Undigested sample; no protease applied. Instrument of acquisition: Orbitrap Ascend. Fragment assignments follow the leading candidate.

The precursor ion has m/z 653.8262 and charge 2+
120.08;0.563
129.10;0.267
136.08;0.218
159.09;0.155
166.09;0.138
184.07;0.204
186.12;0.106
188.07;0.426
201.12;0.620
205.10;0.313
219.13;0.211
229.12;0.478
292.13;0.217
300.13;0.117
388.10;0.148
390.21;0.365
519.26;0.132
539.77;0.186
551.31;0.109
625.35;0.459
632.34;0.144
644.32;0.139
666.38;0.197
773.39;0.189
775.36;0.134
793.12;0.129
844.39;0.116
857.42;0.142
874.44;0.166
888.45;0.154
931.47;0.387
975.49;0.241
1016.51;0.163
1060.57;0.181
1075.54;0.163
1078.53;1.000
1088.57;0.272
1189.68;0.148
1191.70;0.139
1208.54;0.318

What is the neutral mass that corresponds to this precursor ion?
1305.638 Da, the result of (m/z minus 1.00728) times 2.

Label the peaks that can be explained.
120.08 -> F immonium | 159.09 -> W immonium | 186.12 -> internal GK | 201.12 -> a2 | 205.10 -> y1 | 229.12 -> b2 | 300.13 -> internal GNQ | 390.21 -> y3 | 519.26 -> y4 | 539.77 -> y9²⁺ | 632.34 -> y5 | 857.42 -> y7-NH3 | 874.44 -> y7 | 931.47 -> y8 | 1078.53 -> y9

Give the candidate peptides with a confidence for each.
* VEFGNQLEGKW (prob. 0.99)

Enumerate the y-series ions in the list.
y1, y3, y4, y5, y7, y8 and y9.

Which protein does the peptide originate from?
Protein ZNF767 (ZNF767P, Q75MW2), residues 54 to 64; the same sequence is also encoded elsewhere (other genes: 3).